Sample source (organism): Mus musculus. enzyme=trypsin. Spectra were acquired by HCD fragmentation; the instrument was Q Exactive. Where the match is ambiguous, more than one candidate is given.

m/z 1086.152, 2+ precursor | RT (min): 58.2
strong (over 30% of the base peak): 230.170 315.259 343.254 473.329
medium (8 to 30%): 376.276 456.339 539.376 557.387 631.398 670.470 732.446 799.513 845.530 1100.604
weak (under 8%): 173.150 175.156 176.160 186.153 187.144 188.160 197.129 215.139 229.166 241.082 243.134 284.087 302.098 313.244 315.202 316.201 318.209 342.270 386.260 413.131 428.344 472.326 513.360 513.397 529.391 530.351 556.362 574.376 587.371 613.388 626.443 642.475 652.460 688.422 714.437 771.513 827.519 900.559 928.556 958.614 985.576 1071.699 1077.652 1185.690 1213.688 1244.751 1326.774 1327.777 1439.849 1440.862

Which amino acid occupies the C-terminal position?
Lysine, i.e. K.

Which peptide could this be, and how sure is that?
[TMT6plex]-IITLEEGDLILTGTPK[TMT6plex] [0.99]

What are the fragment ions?
187.144 is int. IT-CO, 197.129 is int. IT-H2O, 215.139 is int. IT, 230.170 is cleaved tag, 243.134 is int. LE, 284.087 is int. EGD-H2O, 302.098 is int. EGD, 315.259 is a1, 343.254 is b1, 376.276 is y1, 428.344 is a2, 456.339 is b2, 473.329 is y2, 529.391 is a3, 539.376 is b3-H2O, 556.362 is y3-H2O, 557.387 is b3, 574.376 is y3, 613.388 is y4-H2O, 631.398 is y4, 642.475 is a4, 652.460 is b4-H2O, 670.470 is b4, 714.437 is y5-H2O, 732.446 is y5, 771.513 is a5, 799.513 is b5, 827.519 is y6-H2O, 845.530 is y6, 900.559 is a6, 928.556 is b6, 958.614 is y7, 985.576 is b7, 1071.699 is y8, 1100.604 is b8, 1185.690 is a9, 1213.688 is b9, 1326.774 is b10, 1327.777 is b10 iso1, 1439.849 is b11, 1440.862 is b11 iso1

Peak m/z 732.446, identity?
m/z 732.446 is identified as y5, representing the last 5 residues (TGTPK), charge 1+.

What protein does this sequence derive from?
Oxaloacetate tautomerase FAHD1, mitochondrial (Fahd1, Q8R0F8), residues 176 to 191.